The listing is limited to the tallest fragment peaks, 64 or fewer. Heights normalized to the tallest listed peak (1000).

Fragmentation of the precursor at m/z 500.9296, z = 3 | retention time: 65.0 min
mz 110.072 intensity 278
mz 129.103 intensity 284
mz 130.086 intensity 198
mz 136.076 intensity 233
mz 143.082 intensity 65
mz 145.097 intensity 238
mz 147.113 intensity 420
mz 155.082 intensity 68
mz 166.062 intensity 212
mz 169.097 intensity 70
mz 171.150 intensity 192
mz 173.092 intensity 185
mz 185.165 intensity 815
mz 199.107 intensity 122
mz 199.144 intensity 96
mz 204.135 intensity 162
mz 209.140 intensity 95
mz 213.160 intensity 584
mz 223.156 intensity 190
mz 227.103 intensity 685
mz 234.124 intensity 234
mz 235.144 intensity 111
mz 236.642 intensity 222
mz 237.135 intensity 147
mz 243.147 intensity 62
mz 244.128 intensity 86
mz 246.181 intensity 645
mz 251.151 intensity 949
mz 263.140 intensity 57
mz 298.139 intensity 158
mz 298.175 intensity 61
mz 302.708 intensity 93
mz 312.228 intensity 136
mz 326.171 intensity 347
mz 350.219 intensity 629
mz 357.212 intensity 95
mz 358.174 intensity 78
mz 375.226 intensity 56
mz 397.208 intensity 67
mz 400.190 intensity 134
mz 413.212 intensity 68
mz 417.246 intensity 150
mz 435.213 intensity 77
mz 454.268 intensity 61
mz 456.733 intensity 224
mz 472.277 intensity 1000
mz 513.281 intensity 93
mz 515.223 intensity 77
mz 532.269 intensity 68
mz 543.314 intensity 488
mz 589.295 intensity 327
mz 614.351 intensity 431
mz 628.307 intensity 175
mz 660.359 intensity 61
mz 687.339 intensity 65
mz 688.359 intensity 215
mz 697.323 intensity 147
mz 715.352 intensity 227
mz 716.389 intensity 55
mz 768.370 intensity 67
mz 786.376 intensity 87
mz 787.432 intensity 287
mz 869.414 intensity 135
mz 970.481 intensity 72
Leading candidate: LHVYDSATAAPEVK
Confidence: very strong
PTMs: none; Theoretical neutral mass: 1499.7620 Da; Precursor mass error: +3.3 ppm; Share of listed intensity explained: 67%; Bond coverage: 12 of 13; Protein's organism: Caenorhabditis elegans; Residues whose order the peaks leave open: L1-H2
Identified fragments: y_4 472.28; b_2 251.15; internal-PE 227.10; y_2 246.18; b_3 350.22; y_5 543.31; y_6 614.35; y_1 147.11; internal-PEV 326.17; y_1-H2O 129.10; immonium H 110.07; internal-AT-CO 145.10; immonium Y 136.08; y_4++ 236.64; y_1-NH3 130.09; a_2 223.16; internal-AT 173.09; b_5 628.31; internal-APE 298.14; internal-HV 237.14; b_8-H2O 869.41; internal-PE-CO 199.11; internal-VY-CO 235.14; internal-HV-CO 209.14; y_3-H2O 357.21; b_4 513.28; b_7 786.38; internal-ATA 244.13; b_6++ 358.17; b_8-H2O++ 435.21; internal-HVYD 515.22; y_10-H2O 970.48; internal-AP 169.10; internal-AT-H2O 155.08; internal-APEV 397.21; b_7-H2O 768.37; internal-AA 143.08; y_4-H2O 454.27; internal-VY 263.14; y_3 375.23
Likely co-fragmented peptide: LVVVGDGGVGK/2 at m/z 500.30, with y_2 204.14; b_2 213.16; b_3 312.23; y_5 417.25; y_6 532.27; y_7 589.30; y_8 688.36; y_9 787.43

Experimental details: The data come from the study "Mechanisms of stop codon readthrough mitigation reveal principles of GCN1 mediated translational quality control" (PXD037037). Species listed for the study: Caenorhabditis elegans and Homo sapiens. The digest was prepared with trypsin. Peptides were fragmented with HCD and the spectra were recorded on Q Exactive HF.